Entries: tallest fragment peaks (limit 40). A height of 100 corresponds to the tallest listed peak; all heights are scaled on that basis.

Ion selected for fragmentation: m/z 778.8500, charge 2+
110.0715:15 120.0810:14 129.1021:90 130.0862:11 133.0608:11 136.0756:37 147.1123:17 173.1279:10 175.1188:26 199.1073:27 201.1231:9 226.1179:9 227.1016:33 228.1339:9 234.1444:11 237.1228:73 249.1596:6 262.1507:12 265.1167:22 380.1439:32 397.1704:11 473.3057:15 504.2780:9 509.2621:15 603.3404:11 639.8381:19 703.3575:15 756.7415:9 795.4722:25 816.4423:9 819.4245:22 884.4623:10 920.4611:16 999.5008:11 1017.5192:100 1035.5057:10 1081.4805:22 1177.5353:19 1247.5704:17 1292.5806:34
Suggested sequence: TYDC(cam)PTSEVELSR (confidence 0.99)
PTMs: carbamidomethylation on C4 | Mass error: +1.9 ppm | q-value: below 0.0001 | Organism: Nasonia vitripennis | Neutral mass: 1555.685 Da | Order not fixed by the main ion series: T1-Y2, S7-E8, E10-L11
Peak annotations: 136.0756 imm Y, 173.1279 int LS-CO, 175.1188 y1, 199.1073 int PT, 201.1231 int LS, 237.1228 a2, 262.1507 y2, 265.1167 b2, 380.1439 b3, 504.2780 y4, 509.2621 y9²⁺, 603.3404 y5, 819.4245 y7, 920.4611 y8, 999.5008 y9-H2O, 1017.5192 y9, 1177.5353 y10, 1292.5806 y11

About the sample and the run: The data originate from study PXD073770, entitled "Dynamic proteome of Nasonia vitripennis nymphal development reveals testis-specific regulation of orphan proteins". Sample origin: Nasonia vitripennis. Tissues crushed in liquid nitrogen, lysed in PBS with 0.1% SDS and protease inhibitors; 15 µg short-run SDS-PAGE, single band in-gel reduced, alkylated, trypsin-digested; label-free nanoLC-MS/MS on Q Exactive HF. Digested with trypsin. Instrument for these spectra: Q Exactive HF.